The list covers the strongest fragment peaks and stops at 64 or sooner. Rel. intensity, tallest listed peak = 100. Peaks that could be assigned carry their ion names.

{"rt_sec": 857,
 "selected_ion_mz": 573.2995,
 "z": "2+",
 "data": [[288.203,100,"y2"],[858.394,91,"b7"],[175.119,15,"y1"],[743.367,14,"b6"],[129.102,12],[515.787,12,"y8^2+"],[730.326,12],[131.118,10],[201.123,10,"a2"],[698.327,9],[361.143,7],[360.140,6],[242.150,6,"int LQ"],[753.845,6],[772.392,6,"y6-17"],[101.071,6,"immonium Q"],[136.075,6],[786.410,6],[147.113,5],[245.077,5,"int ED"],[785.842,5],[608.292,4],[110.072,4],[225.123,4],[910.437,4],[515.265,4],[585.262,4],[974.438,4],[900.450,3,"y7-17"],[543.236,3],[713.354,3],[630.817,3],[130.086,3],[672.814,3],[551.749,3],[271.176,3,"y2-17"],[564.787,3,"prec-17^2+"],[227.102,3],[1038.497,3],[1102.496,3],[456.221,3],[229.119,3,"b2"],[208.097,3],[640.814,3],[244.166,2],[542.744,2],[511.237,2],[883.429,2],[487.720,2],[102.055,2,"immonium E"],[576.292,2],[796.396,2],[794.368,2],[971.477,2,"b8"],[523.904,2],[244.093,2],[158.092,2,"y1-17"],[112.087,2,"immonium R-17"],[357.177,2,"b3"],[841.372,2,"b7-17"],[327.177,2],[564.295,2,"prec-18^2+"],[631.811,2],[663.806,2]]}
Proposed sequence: DLQTREDIR, probability 0.99
PTMs: none; Precursor error: +0.7 ppm; Matched intensity: 63%; Precursor neutral mass: 1144.584 Da; Order taken from the database: T4-E6

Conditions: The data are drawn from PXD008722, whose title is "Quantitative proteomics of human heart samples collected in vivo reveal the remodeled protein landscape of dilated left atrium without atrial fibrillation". Sample species: Homo sapiens. Recorded for this sample: material: right atrium biopsy; clinical group: mitral valve regurgitation; fraction: 7. Proteins were proteolysed with trypsin. Measured on Q Exactive (HCD).